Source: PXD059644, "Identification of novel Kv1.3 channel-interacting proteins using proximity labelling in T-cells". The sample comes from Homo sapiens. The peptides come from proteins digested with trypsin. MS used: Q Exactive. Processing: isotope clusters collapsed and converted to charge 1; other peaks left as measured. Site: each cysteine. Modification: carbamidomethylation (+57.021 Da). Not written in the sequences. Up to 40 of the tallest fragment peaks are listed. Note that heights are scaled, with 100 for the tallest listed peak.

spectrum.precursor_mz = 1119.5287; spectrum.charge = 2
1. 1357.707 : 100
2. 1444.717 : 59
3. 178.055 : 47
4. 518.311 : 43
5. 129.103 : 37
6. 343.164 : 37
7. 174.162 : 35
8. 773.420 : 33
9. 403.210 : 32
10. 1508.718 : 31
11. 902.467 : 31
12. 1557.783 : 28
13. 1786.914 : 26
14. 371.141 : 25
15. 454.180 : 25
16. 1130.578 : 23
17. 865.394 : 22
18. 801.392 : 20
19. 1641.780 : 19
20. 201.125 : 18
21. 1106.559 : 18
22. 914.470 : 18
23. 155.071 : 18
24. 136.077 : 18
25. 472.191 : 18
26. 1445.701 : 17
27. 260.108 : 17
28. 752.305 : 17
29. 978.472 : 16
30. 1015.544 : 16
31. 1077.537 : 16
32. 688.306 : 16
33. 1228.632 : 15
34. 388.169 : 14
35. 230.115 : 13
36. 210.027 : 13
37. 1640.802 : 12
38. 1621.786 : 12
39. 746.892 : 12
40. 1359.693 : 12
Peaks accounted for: y13-CH4SO = 1444.717; y3 = 403.210; y13 = 1508.718; y16-CH4SO = 1786.914; b3-NH3 = 371.141; y7 = 865.394; y7-CH4SO = 801.392; y8-CH4SO = 914.470; b4-NH3 = 472.191; b2 = 260.108; y6 = 752.305; y8 = 978.472; y9 = 1077.537; y6-CH4SO = 688.306; y11-CH4SO = 1228.632; b3 = 388.169; y14 = 1621.786
Sequences that fit:
* QMQTQISETNVILSM[Oxidation]DNNR: 0.99
Modifications: oxidation on M15; Precursor error: +0.5 ppm; Intensity explained: 37%; Protein match: Keratin, type II cytoskeletal 1 (KRT1, P04264); Protein positions: 325-343; Taxon: Homo sapiens; Peptide ends: one end was not made by the enzyme; Order not shown by the fragments: Q1-M2, T4-Q5, S7-N10, S14-D16, N17-R19